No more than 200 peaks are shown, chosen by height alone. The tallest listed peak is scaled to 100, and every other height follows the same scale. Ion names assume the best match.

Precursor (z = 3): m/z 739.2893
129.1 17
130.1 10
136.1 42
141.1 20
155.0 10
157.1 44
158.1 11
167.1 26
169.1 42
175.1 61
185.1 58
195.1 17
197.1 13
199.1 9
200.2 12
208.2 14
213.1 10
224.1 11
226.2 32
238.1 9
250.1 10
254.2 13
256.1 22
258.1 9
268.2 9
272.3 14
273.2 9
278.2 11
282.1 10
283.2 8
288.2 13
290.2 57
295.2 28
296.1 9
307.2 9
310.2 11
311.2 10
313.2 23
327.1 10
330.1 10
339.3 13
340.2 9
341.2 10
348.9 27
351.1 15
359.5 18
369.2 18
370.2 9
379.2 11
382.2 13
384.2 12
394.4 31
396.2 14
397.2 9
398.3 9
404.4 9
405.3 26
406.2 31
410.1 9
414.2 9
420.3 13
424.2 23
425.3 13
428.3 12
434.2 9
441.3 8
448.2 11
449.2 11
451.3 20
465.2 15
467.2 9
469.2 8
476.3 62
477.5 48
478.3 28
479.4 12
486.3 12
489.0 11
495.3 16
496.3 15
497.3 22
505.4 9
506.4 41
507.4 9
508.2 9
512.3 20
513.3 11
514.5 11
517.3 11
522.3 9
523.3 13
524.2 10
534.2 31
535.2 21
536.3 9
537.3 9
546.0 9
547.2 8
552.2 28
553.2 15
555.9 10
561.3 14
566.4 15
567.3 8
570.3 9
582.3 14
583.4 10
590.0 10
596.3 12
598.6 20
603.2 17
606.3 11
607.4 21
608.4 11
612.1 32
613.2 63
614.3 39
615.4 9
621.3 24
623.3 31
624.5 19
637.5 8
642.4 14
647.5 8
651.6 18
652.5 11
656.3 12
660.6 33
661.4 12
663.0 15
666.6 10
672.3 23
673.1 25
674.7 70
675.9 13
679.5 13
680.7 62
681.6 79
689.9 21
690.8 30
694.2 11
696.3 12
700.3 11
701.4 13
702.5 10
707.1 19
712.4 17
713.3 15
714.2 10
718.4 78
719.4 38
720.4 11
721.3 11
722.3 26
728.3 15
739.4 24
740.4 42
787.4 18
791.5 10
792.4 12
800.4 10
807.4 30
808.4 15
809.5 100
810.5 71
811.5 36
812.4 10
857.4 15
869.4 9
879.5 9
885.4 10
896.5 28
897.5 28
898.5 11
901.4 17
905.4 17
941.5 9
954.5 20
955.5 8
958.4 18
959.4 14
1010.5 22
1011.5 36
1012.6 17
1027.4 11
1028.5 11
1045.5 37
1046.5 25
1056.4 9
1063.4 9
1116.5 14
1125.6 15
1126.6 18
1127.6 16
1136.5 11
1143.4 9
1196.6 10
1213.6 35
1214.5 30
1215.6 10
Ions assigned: 175.1 = y1 +R; 290.2 = y2 +D; 405.3 = y3 +D; 534.2 = y4 +E; 621.3 = y5 +S; 718.4 = y6 +P; 1056.4 = y9 +GNS(+79.97); 1143.4 = y10 +S; 656.3 = y12++ +PA; 185.1 = b2 +LA; 256.1 = b3 +A; 313.2 = b4 +G; 384.2 = b5 +A; 905.4 = b9; 394.4 = y7-H3PO4++; 901.4 = y8-H3PO4; 958.4 = y9-H3PO4; 495.3 = b6-H2O; 582.3 = b7-H3PO4; 807.4 = b9-H3PO4; 157.1 = a2 or y1-H2O; 719.4 = y6 13C; 808.4 = b9-H3PO4 13C; 959.4 = y9-H3PO4 13C
Best match: LAAGAES(+79.97)PQPASGNS(+79.97)PSEDDR
Estimated confidence: 98%
Also possible: none close
Elemental formula: C82H132N26O42P2
Mass error: -0.3 ppm
Share of listed intensity explained: 18%
Cleavages seen: 13 of 20
Protein: Protein kinase C epsilon type (Prkce, P16054)
Protein positions: 323-343
Residues whose order the peaks leave open: L1-A2, E6-Q9, P10-A11, G13-S15

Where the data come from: The biological material was derived from Mus musculus. Source instrument: Orbitrap Fusion Lumos. MS2 resolution: low (0.5 m/z tolerance).